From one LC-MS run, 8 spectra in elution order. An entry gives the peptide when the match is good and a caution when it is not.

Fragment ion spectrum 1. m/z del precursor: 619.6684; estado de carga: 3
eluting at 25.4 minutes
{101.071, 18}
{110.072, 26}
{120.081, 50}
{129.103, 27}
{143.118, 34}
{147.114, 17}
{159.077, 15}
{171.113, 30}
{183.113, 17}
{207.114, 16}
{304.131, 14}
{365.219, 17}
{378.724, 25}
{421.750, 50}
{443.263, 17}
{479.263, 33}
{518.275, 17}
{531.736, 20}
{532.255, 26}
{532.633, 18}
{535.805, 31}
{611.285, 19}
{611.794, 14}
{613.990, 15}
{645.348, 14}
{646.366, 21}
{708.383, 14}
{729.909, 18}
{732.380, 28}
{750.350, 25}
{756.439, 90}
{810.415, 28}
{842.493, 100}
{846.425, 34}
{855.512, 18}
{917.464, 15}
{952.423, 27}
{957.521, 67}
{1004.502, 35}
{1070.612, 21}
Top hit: FNHLYRPIFPEPQAK, uncertain
Ions assigned: 120.08 = imm. F, 129.10 = y(1)-H2O, 110.07 = imm. H, 101.07 = imm. Q, 729.91 = y(12)^2, 147.11 = y(1), 443.26 = y(4), 613.99 = p-NH3^3

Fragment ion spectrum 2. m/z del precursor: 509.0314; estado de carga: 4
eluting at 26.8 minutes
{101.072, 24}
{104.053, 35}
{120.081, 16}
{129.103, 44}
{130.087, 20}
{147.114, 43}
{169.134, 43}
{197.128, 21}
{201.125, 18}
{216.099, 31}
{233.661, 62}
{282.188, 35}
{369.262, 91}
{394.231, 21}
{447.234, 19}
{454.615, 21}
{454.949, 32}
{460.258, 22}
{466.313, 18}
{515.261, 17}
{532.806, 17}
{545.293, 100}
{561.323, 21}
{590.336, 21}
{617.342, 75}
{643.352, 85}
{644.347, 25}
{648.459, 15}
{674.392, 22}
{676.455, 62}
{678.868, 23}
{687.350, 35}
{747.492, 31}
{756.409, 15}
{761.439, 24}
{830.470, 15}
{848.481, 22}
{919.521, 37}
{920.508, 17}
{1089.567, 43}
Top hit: MNKAELISQVAEKTELTK, probable
Modified residues: none | Monoisotopic mass: 2032.0874 Da | Precursor mass error: +4.4 ppm | Protein: DNA-binding protein HU-beta (SAMN02745219_01013, A0A1M6DV52) | Protein positions: 1-18 | Stretches of unproven order: M1-K3, A4-L6, S8-V10, E12-T17
Ions assigned: 617.34 = y(11)^2, 129.10 = y(1)-H2O, 147.11 = y(1), 919.52 = y(8), 687.35 = b(6), 104.05 = imm. M, 101.07 = imm. Q, 460.26 = y(8)^2, 848.48 = y(7), 130.09 = y(1)-NH3, 830.47 = y(15)^2

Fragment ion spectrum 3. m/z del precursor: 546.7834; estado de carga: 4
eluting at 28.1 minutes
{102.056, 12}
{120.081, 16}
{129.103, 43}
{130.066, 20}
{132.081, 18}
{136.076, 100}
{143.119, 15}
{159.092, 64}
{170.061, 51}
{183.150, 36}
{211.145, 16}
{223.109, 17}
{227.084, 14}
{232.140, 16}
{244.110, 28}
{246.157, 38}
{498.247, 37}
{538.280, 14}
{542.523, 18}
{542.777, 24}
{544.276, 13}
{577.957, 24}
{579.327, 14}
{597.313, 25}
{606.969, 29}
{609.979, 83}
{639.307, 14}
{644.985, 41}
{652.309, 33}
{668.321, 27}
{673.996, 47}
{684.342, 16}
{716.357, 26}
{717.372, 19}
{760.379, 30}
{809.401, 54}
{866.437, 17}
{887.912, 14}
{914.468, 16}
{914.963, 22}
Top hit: WGLPIWKDENGKYVHEGR, secure
Modified residues: none | Monoisotopic mass: 2183.0912 Da | Precursor mass error: +6.1 ppm | Stretches of unproven order: W1-G2, P4-I5, D8-K12, H15-E16, G17-R18
Ions assigned: 136.08 = imm. Y, 609.98 = y(15)^3, 159.09 = imm. W, 809.40 = y(13)^2, 498.25 = y(4), 183.15 = int(LP-CO), 652.31 = y(11)^2, 760.38 = y(6), 244.11 = b(2), 716.36 = y(12)^2, 597.31 = y(5), 542.78 = p-NH3^4+i, 914.96 = y(15)^2+i, 542.52 = p-NH3^4, 914.47 = y(15)^2, 211.15 = int(LP), 232.14 = y(2), 102.06 = imm. E

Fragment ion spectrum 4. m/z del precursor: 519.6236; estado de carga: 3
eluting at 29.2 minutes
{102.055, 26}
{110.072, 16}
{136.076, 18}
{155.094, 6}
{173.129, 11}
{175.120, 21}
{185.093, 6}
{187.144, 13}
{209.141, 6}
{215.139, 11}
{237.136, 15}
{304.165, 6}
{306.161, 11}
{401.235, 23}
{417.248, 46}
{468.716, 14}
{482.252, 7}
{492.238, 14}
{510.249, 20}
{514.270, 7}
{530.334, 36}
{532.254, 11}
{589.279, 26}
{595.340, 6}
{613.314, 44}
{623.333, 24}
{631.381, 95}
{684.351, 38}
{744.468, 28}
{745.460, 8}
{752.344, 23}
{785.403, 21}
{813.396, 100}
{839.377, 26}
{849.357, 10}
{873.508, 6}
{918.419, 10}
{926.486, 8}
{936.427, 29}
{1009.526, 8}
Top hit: RLMPDAEITIIER, secure
Modified residues: none | Monoisotopic mass: 1555.8392 Da | Precursor mass error: +6.3 ppm | Protein: NADPH-dependent 2,4-dienoyl-CoA reductase, sulfur reductase (SAMN02745219_01747, A0A1M6GIJ0) | Protein positions: 22-34 | Stretches of unproven order: R1-M3, P4-D5
Ions assigned: 813.40 = b(7), 631.38 = y(5), 417.25 = y(3), 613.31 = b(5), 684.35 = b(6), 530.33 = y(4), 744.47 = y(6), 102.06 = imm. E, 401.24 = b(3), 175.12 = y(1), 785.40 = a(7), 187.14 = int(IT-CO), 215.14 = int(IT), 926.49 = b(8), 1009.53 = b(9)-H2O, 514.27 = b(9)^2, 304.17 = y(2), 873.51 = y(7)
Apparently also in the isolation window: HVSWIPSYGPEMR, 3+, precursor 520.26. Ions: 237.14 = b(2), 306.16 = y(2), 510.25 = b(4), 532.25 = y(4), 589.28 = y(5), 623.33 = b(5), 752.34 = y(6), 839.38 = y(7), 936.43 = y(8)

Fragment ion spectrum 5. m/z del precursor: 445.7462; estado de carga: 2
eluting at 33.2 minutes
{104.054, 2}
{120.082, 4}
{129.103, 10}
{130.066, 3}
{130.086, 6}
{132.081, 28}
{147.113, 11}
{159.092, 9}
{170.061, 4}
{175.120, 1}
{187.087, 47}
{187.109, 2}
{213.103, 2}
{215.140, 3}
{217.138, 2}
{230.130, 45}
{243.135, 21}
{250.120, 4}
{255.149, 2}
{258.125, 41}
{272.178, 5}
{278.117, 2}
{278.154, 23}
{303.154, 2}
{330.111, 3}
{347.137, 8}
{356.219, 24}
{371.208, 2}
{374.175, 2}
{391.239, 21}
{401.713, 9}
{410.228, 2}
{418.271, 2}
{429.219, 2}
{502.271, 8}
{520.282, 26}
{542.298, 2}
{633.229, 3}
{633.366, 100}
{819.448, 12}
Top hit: AWIELMK, secure
Modified residues: none | Monoisotopic mass: 889.4732 Da | Precursor mass error: +5.3 ppm | Protein: Maltodextrin phosphorylase (SAMN02745219_00188, A0A1M6AL29) | Protein positions: 674-680 | Stretches of unproven order: none
Ions assigned: 633.37 = y(5), 230.13 = a(2), 258.13 = b(2), 520.28 = y(4), 356.22 = int(IEL), 278.15 = y(2), 243.14 = int(IE), 391.24 = y(3), 819.45 = y(6), 147.11 = y(1), 129.10 = y(1)-H2O, 159.09 = imm. W, 401.71 = y(6)-NH3^2, 502.27 = y(4)-H2O, 130.09 = y(1)-NH3, 215.14 = int(IE-CO), 104.05 = imm. M, 371.21 = b(3), 429.22 = int(WIE), 374.18 = int(ELM), 542.30 = int(WIEL), 410.23 = y(6)^2

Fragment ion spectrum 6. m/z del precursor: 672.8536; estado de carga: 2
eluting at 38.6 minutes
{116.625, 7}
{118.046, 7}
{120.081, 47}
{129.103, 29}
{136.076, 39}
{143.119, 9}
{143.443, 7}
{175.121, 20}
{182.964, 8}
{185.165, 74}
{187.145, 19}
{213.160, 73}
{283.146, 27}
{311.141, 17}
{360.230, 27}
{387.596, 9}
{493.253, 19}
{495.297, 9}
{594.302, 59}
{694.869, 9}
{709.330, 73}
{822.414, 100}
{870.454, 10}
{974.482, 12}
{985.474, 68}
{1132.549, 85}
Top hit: VLFYLDTGGGFR, secure
Modified residues: none | Monoisotopic mass: 1343.6874 Da | Precursor mass error: +3.9 ppm | Protein: DctP family TRAP transporter solute-binding subunit (GFC01_00345, A0A6N7IM54) | Protein positions: 173-184 | Stretches of unproven order: V1-L2, G8-F11
Ions assigned: 822.41 = y(8), 1132.55 = y(10), 185.17 = a(2), 709.33 = y(7), 213.16 = b(2), 985.47 = y(9), 594.30 = y(6), 120.08 = imm. F, 136.08 = imm. Y, 360.23 = b(3), 283.15 = int(FY-CO), 175.12 = y(1), 493.25 = y(5), 311.14 = int(FY)

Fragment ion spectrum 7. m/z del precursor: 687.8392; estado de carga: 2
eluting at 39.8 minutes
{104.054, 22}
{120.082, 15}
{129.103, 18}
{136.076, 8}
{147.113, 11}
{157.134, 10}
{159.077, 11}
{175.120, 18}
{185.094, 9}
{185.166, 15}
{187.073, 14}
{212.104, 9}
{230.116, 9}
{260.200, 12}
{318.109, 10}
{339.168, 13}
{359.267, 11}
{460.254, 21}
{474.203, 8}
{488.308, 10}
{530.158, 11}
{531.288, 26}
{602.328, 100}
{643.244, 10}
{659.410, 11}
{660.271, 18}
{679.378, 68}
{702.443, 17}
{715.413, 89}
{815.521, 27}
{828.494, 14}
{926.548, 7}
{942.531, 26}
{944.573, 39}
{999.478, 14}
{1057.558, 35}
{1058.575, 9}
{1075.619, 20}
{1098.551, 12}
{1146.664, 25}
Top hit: DAMDNLIAAGLDR, secure
Modified residues: none | Monoisotopic mass: 1373.6609 Da | Precursor mass error: +2.1 ppm | Protein: Imidazole glycerol phosphate synthase subunit HisH (hisH, A0A1M6IUJ3) | Protein positions: 51-63 | Stretches of unproven order: D1-A2, G10-D12
Ions assigned: 602.33 = y(6), 715.41 = y(7), 1057.56 = y(10), 531.29 = y(5), 942.53 = y(9), 104.05 = imm. M, 460.25 = y(4), 660.27 = b(6), 175.12 = y(1), 828.49 = y(8), 187.07 = b(2), 530.16 = b(5)-NH3, 159.08 = a(2), 318.11 = b(3), 643.24 = b(6)-NH3, 474.20 = int(MDNL)
Apparently also in the isolation window: QTAMELTIEVLK, 2+, precursor 688.38. Ions: 147.11 = y(1), 230.12 = b(2), 260.20 = y(2), 359.27 = y(3), 488.31 = y(4), 702.44 = y(6), 944.57 = y(8)

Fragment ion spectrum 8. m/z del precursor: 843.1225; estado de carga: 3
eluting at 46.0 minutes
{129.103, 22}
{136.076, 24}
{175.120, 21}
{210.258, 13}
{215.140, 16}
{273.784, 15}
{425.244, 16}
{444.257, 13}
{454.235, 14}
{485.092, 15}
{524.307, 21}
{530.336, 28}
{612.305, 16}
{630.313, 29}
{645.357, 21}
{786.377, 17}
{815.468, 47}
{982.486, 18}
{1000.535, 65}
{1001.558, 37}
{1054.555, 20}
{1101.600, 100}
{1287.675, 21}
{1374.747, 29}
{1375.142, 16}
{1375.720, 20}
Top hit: GTTLEGAPVVEVSSVTGQGLDELLR, probable
Modified residues: none | Monoisotopic mass: 2526.3177 Da | Precursor mass error: +11.1 ppm | Protein: Selenocysteine-specific elongation factor (SAMN02745219_02517, A0A1M6J5V9) | Protein positions: 138-162 | Stretches of unproven order: G1-A7, P8-E11, S14-V15, G17-Q18, G19-L20, E22-L24
Ions assigned: 1101.60 = y(10), 1000.54 = y(9), 815.47 = y(7), 1374.75 = y(13), 630.31 = b(7), 530.34 = y(4), 1287.68 = y(12), 645.36 = y(5), 175.12 = y(1), 1054.56 = b(11), 425.24 = int(PVVE), 215.14 = int(TL), 612.31 = b(7)-H2O

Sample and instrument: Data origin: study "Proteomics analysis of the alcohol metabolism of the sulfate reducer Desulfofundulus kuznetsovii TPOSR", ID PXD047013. Sample source (organism): Desulfofundulus sp. TPOSR. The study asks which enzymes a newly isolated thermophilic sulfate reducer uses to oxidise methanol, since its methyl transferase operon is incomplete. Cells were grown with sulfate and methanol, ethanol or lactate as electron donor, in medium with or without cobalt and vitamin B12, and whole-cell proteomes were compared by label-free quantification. Proteolysis was carried out with trypsin. Note that the data were acquired on Orbitrap Exploris 480 with HCD fragmentation.